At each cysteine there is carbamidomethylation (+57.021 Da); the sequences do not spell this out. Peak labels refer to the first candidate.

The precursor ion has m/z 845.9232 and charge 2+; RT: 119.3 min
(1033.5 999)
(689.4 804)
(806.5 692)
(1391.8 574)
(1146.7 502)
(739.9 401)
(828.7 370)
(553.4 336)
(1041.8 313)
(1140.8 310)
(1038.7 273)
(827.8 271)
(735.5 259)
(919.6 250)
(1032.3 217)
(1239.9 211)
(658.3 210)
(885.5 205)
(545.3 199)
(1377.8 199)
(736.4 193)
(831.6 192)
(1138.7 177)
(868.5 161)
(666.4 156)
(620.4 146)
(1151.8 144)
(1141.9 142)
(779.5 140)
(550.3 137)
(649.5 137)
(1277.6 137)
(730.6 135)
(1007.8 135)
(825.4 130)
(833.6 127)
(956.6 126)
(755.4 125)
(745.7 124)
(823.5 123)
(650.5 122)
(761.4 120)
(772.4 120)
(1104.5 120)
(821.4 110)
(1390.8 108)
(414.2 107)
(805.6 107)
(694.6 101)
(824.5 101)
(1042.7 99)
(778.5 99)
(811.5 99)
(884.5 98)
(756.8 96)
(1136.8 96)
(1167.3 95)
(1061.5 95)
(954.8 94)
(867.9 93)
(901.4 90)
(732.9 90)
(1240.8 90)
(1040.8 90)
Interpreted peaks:
620.4  y5
735.5  y6 +D
806.5  y7 +A
919.6  y8 +I
1033.5  y9 +N
1146.7  y10 +I
1277.6  y11 +M
1391.8  y12 +N
414.2  b3 +WIN
545.3  b4 +M
658.3  b5 +I
772.4  b6 +N
885.5  b7 +I
956.6  b8 +A
755.4  b6-NH3
868.5  b7-NH3
Call: WINMINIADYTNSK[Label:13C(6)15N(2)]
Match probability: 99%
Could also be: none found
Formula: C69[13C]6H115N17[15N]2O23S; Precursor mass error: +2.5 ppm; Intensity explained: 37%; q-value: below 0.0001; Neutral mass: 1689.832 Da; Order not shown by the fragments: W1-I2, Y10-K14

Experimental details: Sampled organism(s): Staphylococcus aureus subsp. aureus str. Newman. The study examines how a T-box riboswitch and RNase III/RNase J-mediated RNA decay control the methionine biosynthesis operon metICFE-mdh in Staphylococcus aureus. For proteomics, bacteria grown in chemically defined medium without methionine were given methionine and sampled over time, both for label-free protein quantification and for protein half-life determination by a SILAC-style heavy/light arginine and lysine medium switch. Digestion of the proteins employed trypsin. Fragment ions were generated by CID. Expect fragment mass errors of up to 0.5 m/z.